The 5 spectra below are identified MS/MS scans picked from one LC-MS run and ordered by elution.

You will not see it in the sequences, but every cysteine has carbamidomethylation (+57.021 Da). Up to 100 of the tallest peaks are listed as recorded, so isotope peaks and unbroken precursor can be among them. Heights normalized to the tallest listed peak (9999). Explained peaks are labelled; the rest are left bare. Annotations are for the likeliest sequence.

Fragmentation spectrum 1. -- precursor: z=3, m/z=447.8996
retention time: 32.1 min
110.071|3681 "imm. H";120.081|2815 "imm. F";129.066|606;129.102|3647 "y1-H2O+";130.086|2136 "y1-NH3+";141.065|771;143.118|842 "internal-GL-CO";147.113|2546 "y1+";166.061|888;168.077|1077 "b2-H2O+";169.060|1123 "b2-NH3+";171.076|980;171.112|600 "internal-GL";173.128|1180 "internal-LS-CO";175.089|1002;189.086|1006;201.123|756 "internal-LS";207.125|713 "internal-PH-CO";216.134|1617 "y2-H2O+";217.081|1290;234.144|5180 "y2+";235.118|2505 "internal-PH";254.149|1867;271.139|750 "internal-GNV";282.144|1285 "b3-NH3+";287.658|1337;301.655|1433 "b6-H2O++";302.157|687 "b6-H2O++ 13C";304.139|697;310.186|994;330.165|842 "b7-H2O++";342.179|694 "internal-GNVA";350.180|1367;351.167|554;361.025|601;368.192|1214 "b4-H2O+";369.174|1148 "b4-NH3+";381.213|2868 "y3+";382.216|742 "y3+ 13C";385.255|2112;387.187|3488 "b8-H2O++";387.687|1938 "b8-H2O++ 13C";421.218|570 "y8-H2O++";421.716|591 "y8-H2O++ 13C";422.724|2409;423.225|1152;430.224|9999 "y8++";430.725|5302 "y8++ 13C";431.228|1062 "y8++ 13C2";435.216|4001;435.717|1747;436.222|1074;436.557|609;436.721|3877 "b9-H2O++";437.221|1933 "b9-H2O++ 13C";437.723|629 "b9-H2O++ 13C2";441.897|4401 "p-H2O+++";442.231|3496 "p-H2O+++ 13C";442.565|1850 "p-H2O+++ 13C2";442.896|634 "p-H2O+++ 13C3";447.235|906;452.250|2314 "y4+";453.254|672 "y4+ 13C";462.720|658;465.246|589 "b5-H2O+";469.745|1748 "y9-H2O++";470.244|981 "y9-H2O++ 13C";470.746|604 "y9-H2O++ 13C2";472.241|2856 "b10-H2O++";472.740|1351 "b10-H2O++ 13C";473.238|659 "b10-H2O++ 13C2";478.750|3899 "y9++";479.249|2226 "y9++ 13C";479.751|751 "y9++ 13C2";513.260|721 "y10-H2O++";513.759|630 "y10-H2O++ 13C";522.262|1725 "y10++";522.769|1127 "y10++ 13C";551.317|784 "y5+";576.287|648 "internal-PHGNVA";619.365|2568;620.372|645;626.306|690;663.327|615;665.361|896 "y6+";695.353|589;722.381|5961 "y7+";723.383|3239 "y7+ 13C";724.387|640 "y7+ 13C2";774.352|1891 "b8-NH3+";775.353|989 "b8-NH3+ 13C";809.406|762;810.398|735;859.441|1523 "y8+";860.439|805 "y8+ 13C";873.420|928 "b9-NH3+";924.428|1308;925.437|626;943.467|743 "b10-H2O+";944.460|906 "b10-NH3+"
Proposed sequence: QGLSPHGNVAFSK
Match probability: 99%
Other candidates: none
Molecular formula: C59H92N18O18
Mass error: -5.0 ppm
Precursor neutral mass: 1340.677 Da

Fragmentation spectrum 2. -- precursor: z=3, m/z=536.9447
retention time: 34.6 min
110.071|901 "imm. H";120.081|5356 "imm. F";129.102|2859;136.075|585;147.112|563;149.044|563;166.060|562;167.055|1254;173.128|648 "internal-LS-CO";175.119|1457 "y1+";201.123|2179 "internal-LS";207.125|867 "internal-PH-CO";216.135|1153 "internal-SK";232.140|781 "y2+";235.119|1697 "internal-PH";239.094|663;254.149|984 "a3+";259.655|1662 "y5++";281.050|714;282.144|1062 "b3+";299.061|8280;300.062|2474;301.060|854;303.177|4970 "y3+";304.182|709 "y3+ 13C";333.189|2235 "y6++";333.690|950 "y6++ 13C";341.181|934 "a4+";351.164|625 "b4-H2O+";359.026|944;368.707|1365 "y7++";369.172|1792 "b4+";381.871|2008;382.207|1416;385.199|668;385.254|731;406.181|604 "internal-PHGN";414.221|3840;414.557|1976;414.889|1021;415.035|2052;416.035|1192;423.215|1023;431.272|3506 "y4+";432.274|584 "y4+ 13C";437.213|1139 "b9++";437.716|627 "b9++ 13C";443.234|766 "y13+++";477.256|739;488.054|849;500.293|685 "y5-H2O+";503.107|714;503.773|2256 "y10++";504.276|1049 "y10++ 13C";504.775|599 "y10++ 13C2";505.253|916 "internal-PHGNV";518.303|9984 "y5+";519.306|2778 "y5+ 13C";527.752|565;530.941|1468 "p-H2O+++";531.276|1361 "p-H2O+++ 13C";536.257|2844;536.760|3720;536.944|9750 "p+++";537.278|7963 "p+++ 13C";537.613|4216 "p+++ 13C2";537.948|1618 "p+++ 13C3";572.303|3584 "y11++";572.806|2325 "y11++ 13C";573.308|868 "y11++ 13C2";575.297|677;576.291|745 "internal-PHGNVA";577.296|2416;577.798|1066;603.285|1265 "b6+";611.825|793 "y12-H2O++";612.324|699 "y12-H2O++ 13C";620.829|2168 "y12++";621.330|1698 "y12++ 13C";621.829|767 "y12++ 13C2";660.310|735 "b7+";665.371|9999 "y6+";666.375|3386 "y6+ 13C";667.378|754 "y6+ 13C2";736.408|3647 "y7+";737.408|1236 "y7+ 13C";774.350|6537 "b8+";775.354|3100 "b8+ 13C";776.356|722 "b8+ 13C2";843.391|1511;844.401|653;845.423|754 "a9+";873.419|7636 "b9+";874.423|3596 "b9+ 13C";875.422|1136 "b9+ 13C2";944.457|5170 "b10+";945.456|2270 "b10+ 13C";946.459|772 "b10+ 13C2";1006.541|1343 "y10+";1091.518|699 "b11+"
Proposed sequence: [-17.0265]-QGLSPHGNVAFSKAGR
Match probability: 99%
Other candidates: none
Molecular formula: C70H109N23O21
Mass error: -2.8 ppm
Precursor neutral mass: 1607.812 Da

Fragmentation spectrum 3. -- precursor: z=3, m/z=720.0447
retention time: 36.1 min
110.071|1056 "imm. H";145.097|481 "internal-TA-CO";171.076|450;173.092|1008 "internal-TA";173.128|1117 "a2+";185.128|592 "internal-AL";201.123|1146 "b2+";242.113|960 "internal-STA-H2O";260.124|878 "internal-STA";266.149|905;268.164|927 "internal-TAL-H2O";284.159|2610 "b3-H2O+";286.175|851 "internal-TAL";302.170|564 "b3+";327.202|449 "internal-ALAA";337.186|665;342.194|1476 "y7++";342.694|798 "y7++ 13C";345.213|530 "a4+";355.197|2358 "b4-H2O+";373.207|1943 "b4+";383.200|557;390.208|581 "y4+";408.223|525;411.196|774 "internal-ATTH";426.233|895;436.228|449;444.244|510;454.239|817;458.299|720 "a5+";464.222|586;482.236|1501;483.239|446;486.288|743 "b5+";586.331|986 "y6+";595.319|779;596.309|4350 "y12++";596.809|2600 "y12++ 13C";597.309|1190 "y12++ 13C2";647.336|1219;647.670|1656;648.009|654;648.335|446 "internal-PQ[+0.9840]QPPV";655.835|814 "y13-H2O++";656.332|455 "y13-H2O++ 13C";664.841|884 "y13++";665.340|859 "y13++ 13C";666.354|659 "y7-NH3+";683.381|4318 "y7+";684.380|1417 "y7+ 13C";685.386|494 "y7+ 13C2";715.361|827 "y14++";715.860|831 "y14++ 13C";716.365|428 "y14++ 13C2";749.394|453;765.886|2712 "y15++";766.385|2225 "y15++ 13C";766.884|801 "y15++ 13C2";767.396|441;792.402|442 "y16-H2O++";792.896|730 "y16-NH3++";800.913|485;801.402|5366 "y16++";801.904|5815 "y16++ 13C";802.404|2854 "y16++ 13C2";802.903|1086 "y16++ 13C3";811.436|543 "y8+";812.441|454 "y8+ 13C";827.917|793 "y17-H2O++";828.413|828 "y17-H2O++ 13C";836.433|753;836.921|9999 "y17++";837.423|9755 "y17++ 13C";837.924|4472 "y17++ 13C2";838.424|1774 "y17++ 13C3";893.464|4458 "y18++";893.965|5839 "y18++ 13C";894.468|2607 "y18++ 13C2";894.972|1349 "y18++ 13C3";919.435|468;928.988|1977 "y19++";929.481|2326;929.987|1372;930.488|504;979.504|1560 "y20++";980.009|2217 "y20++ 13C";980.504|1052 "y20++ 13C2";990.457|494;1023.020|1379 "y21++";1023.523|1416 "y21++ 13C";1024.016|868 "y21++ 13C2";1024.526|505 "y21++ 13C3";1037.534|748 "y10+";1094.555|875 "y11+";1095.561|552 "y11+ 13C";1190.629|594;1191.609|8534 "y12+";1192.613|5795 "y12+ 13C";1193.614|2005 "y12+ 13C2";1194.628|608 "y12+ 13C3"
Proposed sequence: LSTALAATTHPGPQ[+0.9840]QPPVGASR
Match probability: 95%
Other candidates: none
Molecular formula: C93H152N28O31
Mass error: -2.6 ppm
Precursor neutral mass: 2157.112 Da

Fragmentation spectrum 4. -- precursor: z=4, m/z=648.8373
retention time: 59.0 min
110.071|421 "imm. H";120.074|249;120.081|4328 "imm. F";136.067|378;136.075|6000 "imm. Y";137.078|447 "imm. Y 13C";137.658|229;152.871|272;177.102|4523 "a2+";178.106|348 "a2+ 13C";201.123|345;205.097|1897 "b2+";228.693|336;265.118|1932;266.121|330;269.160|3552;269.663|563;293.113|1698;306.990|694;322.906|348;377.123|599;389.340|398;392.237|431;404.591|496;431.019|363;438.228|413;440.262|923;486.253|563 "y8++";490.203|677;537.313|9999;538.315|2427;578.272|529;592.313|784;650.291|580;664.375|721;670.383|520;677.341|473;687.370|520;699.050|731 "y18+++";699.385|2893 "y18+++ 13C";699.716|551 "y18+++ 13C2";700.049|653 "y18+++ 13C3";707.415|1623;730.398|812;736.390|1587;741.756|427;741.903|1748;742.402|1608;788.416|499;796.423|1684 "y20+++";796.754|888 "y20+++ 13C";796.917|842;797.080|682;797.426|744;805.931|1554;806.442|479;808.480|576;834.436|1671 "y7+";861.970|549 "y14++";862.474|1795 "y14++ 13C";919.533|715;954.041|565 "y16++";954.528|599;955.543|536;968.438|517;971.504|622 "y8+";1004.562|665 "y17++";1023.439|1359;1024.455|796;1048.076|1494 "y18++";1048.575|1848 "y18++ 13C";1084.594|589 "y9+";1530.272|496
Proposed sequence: GFYESTALIQHFIIHTGERPFK isolated at M+1
Match probability: 90%
Other candidates: none
Molecular formula: C122H179N31O32
Precursor neutral mass: 2591.320 Da (M+1 peak)

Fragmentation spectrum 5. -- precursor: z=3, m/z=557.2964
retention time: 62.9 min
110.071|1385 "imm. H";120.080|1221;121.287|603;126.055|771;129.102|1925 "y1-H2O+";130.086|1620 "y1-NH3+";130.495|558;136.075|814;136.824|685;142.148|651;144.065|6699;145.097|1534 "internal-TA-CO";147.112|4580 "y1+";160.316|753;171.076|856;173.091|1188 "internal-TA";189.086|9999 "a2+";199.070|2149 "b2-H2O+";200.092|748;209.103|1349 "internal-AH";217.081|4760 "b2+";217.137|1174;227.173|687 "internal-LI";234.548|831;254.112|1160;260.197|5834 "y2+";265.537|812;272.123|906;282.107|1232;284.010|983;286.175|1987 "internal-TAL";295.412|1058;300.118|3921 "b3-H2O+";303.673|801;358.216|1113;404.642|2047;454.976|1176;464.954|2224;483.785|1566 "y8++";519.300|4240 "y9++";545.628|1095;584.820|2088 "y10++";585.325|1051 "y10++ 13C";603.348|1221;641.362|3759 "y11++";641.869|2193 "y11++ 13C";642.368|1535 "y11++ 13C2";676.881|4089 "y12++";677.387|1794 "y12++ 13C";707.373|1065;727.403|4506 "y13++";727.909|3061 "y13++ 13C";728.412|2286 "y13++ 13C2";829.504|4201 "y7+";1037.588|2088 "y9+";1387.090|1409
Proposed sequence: DTTALMAHVEDLIIK
Match probability: 99%
Other candidates: none
Molecular formula: C73H124N18O24S
Mass error: -5.0 ppm
Precursor neutral mass: 1668.867 Da

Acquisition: The sample comes from Homo sapiens. Proteolysis: trypsin. Fragmentation was carried out by HCD.